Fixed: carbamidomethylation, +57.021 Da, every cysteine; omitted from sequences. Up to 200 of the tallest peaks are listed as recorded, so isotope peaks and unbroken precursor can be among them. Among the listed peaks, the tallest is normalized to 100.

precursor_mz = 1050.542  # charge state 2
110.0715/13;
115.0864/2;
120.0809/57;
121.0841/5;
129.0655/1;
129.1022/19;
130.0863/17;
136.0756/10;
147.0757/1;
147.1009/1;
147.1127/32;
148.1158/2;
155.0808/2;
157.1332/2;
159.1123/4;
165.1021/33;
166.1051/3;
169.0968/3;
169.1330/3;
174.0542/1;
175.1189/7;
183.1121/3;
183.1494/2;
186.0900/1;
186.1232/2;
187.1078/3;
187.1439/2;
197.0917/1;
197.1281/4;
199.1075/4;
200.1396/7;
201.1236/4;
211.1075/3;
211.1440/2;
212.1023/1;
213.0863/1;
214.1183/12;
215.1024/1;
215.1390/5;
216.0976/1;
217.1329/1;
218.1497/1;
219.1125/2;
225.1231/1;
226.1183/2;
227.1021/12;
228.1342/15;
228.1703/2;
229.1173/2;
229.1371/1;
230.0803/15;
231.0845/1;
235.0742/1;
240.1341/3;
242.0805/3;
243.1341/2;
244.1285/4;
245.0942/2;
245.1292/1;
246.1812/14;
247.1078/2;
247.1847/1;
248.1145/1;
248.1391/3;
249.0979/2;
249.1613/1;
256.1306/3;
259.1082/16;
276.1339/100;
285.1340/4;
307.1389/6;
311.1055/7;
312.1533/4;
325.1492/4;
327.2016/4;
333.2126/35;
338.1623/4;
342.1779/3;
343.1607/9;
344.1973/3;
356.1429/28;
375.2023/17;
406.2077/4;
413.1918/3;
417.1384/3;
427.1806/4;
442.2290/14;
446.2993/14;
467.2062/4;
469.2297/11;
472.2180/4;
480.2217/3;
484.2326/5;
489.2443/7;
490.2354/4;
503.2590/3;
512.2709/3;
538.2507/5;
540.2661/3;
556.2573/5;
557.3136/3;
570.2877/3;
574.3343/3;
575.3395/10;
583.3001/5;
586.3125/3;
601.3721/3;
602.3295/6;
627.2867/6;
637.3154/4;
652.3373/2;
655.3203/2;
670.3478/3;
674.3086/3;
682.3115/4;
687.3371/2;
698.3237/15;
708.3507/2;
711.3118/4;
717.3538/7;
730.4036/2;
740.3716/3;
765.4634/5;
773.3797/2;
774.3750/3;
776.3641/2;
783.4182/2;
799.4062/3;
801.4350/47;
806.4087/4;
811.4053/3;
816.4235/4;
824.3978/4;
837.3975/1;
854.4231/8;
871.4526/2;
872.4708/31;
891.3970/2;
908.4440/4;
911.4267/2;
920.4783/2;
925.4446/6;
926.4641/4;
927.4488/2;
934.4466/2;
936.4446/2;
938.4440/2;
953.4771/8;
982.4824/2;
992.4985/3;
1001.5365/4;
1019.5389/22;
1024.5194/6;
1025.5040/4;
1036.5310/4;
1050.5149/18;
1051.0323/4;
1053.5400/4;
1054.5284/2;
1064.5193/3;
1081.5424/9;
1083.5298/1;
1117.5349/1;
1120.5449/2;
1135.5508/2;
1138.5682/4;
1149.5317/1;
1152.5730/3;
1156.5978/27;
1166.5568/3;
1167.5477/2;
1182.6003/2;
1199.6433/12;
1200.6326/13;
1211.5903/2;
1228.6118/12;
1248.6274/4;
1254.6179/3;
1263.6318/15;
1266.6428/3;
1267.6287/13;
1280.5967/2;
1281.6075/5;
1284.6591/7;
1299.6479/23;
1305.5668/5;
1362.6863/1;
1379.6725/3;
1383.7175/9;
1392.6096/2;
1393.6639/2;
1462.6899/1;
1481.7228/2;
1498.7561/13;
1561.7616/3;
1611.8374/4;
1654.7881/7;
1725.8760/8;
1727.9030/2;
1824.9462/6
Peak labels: 147.11 -> y1 | 246.18 -> y2 | 333.21 -> y3 | 446.30 -> y4 | 575.34 -> y5 | 801.44 -> y7 | 872.47 -> y8 | 1019.54 -> y9 | 1156.60 -> y10 | 1284.66 -> y11 | 1383.72 -> y12 | 1498.76 -> y13 | 1611.84 -> y14 | 1725.88 -> y15 | 1824.95 -> y16 | 276.13 -> b2 | 375.20 -> b3 | 489.24 -> b4 | 602.33 -> b5 | 717.35 -> b6 | 816.42 -> b7 | 1081.54 -> b9 | 1228.61 -> b10 | 1299.65 -> b11 | 1654.79 -> b14 | 129.10 -> y1-H2O | 130.09 -> y1-NH3 | 228.17 -> y2-H2O | 783.42 -> y7-H2O | 1001.54 -> y9-H2O | 570.29 -> y10-NH3++ | 1266.64 -> y11-H2O | 1267.63 -> y11-NH3 | 1481.72 -> y13-NH3 | 259.11 -> b2-NH3 | 472.22 -> b4-NH3 | 926.46 -> b8-H2O | 927.45 -> b8-NH3 | 1064.52 -> b9-NH3 | 1211.59 -> b10-NH3 | 1379.67 -> b12-NH3 | 248.14 -> a2 | 574.33 -> a5 | 1053.54 -> a9 | 159.11 -> int SV-CO | 169.10 -> int AP | 183.11 -> int IS-H2O | 186.12 -> int VN-CO | 187.11 -> int SV | 199.11 -> int PE-CO | 200.14 -> int QV-CO | 201.12 -> int IS | 214.12 -> int VN | 215.10 -> int DV | 215.14 -> int EI-CO | 219.11 -> int FA | 225.12 -> int EI-H2O | 227.10 -> int PE | 228.13 -> int QV | 229.12 -> int LD | 243.13 -> int EI | 285.13 -> int HF | 327.20 -> int VNL | 342.18 -> int QVN | 343.16 -> int NLD | 356.14 -> int PEE | 413.19 -> int QHF | 427.18 -> int APEE | 442.23 -> int VNLD | 469.23 -> int PEEI | 480.22 -> int DVQH | 484.23 -> int QHFA | 556.26 -> int PEEIS | 655.32 -> int PEEISV | 110.07 -> Imm-H | 120.08 -> Imm-F | 121.08 -> Imm-F isotope | 148.12 -> y1 isotope | 229.14 -> int QV isotope | 247.18 -> y2 isotope | 1054.53 -> a9 isotope
Best candidate: FQVNLDVQHFAPEEISVK 0.99
Share of listed intensity explained: 65%
Cleavages seen: 15 of 17
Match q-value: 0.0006
Measured neutral mass: 2099.069 Da

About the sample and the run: Species listed for the study: Spodoptera frugiperda and Trichoplusia ni. The proteins underwent trypsin digestion. These are deconvoluted peaks, so an ion of higher charge, the precursor included, can appear at its 1+ m/z.